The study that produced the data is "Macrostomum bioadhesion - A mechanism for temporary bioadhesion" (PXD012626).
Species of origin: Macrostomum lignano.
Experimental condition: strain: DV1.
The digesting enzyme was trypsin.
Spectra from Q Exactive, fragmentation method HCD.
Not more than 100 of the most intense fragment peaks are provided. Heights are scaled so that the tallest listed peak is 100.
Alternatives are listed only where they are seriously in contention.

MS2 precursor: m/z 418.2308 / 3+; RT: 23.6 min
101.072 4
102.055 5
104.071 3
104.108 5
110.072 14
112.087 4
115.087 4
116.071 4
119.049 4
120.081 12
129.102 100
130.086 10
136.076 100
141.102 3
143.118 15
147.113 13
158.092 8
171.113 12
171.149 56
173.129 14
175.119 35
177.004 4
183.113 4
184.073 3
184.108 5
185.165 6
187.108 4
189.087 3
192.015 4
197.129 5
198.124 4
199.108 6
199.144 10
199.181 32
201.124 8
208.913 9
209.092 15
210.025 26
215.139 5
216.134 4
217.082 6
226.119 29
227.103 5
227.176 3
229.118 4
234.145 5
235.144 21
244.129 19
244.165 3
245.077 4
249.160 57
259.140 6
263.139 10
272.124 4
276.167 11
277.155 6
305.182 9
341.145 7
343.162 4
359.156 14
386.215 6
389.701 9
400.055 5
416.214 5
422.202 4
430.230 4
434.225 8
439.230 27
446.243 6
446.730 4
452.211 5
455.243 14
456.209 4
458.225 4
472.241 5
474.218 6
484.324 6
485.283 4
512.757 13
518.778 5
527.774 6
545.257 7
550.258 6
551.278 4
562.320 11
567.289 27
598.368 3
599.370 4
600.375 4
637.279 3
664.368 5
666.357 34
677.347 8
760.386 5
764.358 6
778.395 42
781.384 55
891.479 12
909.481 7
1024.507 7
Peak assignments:
- y1 +K, 147.113
- y2 +S, 234.145
- y3 +A, 305.182
- y4 +E, 434.225
- y5 +K, 562.320
- y6 +D, 677.347
- y7 +T, 778.395
- y7(2+), 389.701
- y8 +I, 891.479
- y8(2+), 446.243
- y9(2+) +Y, 527.774
- b2 +VV, 199.144
- y1-H2O, 129.102
- y1-NH3, 130.086
- y2-H2O, 216.134
- y4-H2O, 416.214
- y7-H2O, 760.386
- a2, 171.149
- internal TDKE, 474.218
- E immonium, 102.055
- Y immonium, 136.076
Leading candidate: VVYITDKEASK (almost certain)
Elemental formula: C56H93N13O19
Error: -0.4 ppm
Backbone bonds with an ion: 9 of 10
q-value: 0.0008
Neutral mass: 1251.671 Da
Likely also present: IIDKDVQYTR, 3+, precursor 417.56. Ions: y1 175.119, b2 227.176, y2 276.167, y3 439.230, y4 567.289, y5 666.357, y6 781.384, y7 909.481, y8 1024.507